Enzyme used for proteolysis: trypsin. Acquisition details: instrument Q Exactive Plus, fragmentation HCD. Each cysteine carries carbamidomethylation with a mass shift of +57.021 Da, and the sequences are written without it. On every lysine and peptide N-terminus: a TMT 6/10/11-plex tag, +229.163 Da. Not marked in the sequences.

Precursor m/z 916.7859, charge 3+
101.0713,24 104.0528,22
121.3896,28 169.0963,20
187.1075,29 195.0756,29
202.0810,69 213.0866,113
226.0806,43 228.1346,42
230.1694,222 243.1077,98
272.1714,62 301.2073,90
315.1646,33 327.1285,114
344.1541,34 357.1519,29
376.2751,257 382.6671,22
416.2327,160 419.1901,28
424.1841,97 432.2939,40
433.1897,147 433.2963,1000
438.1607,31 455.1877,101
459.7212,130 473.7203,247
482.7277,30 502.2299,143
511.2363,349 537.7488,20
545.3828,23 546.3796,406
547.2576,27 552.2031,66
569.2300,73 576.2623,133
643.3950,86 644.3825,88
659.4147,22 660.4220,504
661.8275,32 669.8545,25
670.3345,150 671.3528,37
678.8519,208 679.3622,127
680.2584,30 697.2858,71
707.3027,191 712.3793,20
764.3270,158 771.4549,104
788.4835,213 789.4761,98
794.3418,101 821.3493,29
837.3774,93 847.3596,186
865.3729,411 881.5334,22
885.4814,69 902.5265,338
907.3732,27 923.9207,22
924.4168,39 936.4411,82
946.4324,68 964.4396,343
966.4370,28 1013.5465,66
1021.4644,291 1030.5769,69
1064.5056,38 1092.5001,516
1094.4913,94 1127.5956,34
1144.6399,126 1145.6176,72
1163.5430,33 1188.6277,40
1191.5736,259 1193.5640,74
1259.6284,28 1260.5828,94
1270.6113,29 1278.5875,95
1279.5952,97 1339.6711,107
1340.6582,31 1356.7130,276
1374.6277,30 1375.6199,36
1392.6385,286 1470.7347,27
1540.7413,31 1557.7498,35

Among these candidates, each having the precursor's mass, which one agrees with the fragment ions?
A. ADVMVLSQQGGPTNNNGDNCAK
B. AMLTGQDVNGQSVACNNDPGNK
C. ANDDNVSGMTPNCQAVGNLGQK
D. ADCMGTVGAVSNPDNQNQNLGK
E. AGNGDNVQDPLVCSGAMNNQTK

Option: D; peptide: ADCMGTVGAVSNPDNQNQNLGK. b and y ions matched to peaks: 3 for A, 3 for B, 3 for C, 23 for D and 2 for E.

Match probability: 0.99
Annotated peaks: imm Q at 101.07, imm M at 104.05, int. VS-H2O at 169.10, int. VS at 187.11, int. SN at 202.08, int. PD at 213.09, int. NL at 228.13, whole tag at 230.17, int. NQ at 243.11, b1+ at 301.21, int. GTVG at 315.16, int. NPD at 327.13, int. NQN at 357.15, y1+ at 376.28, b2+ at 416.23, y2+ at 433.30, int. PDNQ at 455.19, y3+ at 546.38, int. PDNQN at 569.23, b3+ at 576.26, y4-NH3+ at 643.40, y4+ at 660.42, y10-H2O++ at 669.85, y10-NH3++ at 670.33, y10++ at 678.85, int. PDNQNQ at 697.29, b4+ at 707.30, b5+ at 764.33, y5-NH3+ at 771.45, y5+ at 788.48, a6+ at 837.38, b6-H2O+ at 847.36, b6+ at 865.37, y6+ at 902.53, a7+ at 936.44, b7-H2O+ at 946.43, b7+ at 964.44, y7-NH3+ at 1013.55, b8+ at 1021.46, y7+ at 1030.58, a9+ at 1064.51, b9+ at 1092.50, y8-NH3+ at 1127.60, y8+ at 1144.64, b10+ at 1191.57, b11-H2O+ at 1260.58, b11+ at 1278.59, b11+ M+1 at 1279.60, y10-NH3+ at 1339.67, y10+ at 1356.71, b12-H2O+ at 1374.63, b12-NH3+ at 1375.62, b12+ at 1392.64, y11+ at 1470.73, y12-NH3+ at 1540.74